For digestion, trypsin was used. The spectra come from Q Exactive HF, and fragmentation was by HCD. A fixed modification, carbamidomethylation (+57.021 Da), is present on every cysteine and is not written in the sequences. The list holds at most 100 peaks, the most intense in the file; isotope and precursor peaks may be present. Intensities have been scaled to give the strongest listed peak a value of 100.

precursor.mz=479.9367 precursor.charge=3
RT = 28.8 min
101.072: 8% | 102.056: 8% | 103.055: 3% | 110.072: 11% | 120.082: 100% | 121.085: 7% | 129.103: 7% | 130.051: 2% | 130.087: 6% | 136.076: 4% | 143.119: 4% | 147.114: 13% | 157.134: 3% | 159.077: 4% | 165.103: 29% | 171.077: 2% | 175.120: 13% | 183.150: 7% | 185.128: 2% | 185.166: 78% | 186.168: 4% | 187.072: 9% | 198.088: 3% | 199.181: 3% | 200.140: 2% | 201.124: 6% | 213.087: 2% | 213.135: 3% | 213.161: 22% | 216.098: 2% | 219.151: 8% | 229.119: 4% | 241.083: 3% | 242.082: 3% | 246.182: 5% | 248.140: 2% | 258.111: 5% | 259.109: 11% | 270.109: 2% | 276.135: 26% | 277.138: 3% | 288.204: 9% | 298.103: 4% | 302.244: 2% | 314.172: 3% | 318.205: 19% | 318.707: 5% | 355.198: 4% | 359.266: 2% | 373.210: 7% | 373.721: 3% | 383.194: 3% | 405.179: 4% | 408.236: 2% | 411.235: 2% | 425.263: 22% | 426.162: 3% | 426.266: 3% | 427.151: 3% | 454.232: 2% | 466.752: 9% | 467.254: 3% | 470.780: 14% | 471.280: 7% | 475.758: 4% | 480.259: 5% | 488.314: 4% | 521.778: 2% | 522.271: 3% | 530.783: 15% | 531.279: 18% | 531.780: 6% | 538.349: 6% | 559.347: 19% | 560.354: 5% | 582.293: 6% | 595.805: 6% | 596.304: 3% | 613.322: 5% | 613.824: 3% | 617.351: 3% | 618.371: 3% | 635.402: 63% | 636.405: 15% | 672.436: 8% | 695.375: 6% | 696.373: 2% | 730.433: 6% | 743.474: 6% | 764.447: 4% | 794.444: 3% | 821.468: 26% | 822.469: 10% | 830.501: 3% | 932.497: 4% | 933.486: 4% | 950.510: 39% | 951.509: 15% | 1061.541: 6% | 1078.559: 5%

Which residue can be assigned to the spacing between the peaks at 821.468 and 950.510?
The gap comes to 129.042. The residue that fits is glutamate (E), residue mass 129.043.

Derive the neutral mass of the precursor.
1436.788 Da, found by subtracting 1.00728 from the m/z and multiplying the difference by 3.

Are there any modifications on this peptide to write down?
No, none.

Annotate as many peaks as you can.
175.120 (y1), 288.204 (y2), 425.263 (y3), 213.135 (y3(2+)), 538.349 (y4), 635.402 (y5), 318.205 (y5(2+)), 764.447 (y6), 821.468 (y7), 411.235 (y7(2+)), 950.510 (y8), 475.758 (y8(2+)), 1078.559 (y9), 613.322 (y10(2+)), 213.161 (b2), 408.236 (y3-NH3), 618.371 (y5-NH3), 373.721 (y6-H2O(2+)), 932.497 (y8-H2O), 933.486 (y8-NH3), 466.752 (y8-H2O(2+)), 1061.541 (y9-NH3), 530.783 (y9-H2O(2+)), 531.279 (y9-NH3(2+)), 185.166 (a2), 159.077 (internal EG-CO), 187.072 (internal EG), 248.140 (internal FQ-CO), 258.111 (internal QE), 276.135 (internal FQ), 405.179 (internal FQE), 101.072 (immonium Q), 102.056 (immonium E), 110.072 (immonium H), 120.082 (immonium F), 121.085 (immonium F iso1), 186.168 (a2 iso1), 277.138 (internal FQ iso1), 318.707 (y5(2+) iso1), 426.266 (y3 iso1), 467.254 (y8-H2O(2+) iso1), 531.780 (y9-NH3(2+) iso1), 613.824 (y10(2+) iso1), 636.405 (y5 iso1), 822.469 (y7 iso1), 951.509 (y8 iso1)

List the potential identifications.
  LVFQEGEPIHLR [almost certain, 99%]

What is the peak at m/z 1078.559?
The peak at m/z 1078.559 is assigned to y9, which represents the last 9 residues (QEGEPIHLR), charge 1+.

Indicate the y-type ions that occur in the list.
y1, y2, y3, y4, y5, y6, y7, y8, y9 and y10.